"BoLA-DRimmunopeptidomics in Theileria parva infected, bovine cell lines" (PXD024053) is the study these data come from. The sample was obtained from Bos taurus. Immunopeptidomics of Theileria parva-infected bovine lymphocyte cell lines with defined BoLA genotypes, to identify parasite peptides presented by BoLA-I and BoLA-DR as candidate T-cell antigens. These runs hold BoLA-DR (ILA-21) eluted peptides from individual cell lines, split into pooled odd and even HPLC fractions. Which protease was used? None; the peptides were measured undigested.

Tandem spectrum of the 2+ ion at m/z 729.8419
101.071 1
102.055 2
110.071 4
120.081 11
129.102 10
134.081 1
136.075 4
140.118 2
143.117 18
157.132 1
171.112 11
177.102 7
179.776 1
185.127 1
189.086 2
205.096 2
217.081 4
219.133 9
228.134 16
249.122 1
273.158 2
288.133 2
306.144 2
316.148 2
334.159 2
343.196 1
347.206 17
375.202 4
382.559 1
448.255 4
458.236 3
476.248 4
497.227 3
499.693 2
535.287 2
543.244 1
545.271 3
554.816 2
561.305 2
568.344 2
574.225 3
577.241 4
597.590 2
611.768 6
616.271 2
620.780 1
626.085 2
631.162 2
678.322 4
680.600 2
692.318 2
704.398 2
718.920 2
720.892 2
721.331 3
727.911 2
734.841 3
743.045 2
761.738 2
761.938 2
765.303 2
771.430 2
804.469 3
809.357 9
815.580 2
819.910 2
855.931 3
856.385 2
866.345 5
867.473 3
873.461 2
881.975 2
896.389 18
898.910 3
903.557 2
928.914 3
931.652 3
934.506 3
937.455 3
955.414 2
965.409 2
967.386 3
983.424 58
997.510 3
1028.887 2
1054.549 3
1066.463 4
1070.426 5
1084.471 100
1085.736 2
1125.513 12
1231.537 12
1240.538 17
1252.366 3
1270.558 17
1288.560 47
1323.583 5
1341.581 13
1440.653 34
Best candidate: GLGFTSSMRGMDTV
Est. probability: 99%
PTMs: none | Elemental formula: C60H99N17O21S2 | Calculated monoisotopic mass: 1457.6643 Da | Precursor error: +3.4 ppm | Explained intensity: 72% | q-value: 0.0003 | Precursor neutral mass: 1457.669 Da
Matched peaks: 120.081 [imm. F] | 143.117 [a2] | 171.112 [b2] | 177.102 [int GF-28] | 189.086 [int TS] | 205.096 [int GF] | 217.081 [int DT] | 219.133 [y2] | 228.134 [b3] | 249.122 [int FT] | 288.133 [int GFT-18] | 306.144 [int GFT] | 316.148 [y3-18] | 334.159 [y3] | 347.206 [a4] | 375.202 [b4] | 448.255 [a5] | 458.236 [b5-18] | 476.248 [b5] | 545.271 [b6-18] | 611.768 [b12-18^2] | 616.271 [y11^2] | 678.322 [y6] | 692.318 [y13-18^2] | 809.357 [y7] | 896.389 [y8] | 937.455 [b9] | 965.409 [y9-18] | 983.424 [y9] | 1066.463 [y10-18] | 1084.471 [y10] | 1125.513 [b11] | 1231.537 [y11] | 1240.538 [b12] | 1270.558 [y12-18] | 1288.560 [y12] | 1323.583 [b13-18] | 1341.581 [b13]